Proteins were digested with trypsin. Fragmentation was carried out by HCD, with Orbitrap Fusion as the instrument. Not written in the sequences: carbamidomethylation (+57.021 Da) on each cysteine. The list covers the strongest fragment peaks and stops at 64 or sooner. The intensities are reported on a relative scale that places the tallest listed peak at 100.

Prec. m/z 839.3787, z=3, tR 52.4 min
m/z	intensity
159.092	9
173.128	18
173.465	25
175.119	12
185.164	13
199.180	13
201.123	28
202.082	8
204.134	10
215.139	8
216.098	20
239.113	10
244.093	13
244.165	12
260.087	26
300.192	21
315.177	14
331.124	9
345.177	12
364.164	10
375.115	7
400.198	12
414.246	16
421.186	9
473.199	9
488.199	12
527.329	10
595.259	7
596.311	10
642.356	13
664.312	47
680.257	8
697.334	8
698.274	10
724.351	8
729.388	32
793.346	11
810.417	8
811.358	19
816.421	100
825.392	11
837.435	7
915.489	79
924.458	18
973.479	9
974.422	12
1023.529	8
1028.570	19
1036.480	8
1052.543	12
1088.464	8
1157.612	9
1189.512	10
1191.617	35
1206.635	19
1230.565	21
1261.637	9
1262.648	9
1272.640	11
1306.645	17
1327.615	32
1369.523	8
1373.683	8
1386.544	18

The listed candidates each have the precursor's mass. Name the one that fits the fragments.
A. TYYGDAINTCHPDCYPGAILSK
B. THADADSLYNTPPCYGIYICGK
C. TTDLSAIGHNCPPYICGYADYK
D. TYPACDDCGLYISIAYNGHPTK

B. Per candidate, the matched b and y ions number 0 for A, 14 for B, 0 for C and 0 for D.

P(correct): 98%
Assigned peaks: 204.134 y2+; 239.113 b2+; 364.164 y3+; 595.259 b11++; 664.312 y11++; 680.257 b7-H2O+; 698.274 b7+; 793.346 b8-H2O+; 810.417 y7+; 811.358 b8+; 973.479 y8+; 974.422 b9+; 1088.464 b10+; 1189.512 b11+; 1230.565 y10+; 1327.615 y11+